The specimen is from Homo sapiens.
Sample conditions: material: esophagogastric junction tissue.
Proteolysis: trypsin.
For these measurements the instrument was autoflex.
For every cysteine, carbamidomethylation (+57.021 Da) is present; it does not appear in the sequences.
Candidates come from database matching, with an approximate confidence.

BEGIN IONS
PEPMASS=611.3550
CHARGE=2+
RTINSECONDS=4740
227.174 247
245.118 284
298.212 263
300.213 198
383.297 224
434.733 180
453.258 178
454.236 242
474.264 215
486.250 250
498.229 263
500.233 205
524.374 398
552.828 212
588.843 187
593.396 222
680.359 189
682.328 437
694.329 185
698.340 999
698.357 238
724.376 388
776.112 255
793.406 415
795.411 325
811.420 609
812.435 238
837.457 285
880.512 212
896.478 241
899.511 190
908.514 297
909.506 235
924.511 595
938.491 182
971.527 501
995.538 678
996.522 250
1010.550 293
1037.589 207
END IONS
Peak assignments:
mz,ion
498.229,y5+
698.340,y7+ +SL
811.420,y8+ +L
924.511,y9+ +L
995.538,y10+ +A
227.174,b2+ +LL
298.212,b3+ +A
524.374,b5+ +LL
793.406,y8-H2O+
593.396,b6-H2O+
Assignment: LLALLSLGEVGH (80%) or none of these (20%)
Observed mass: 1220.695 Da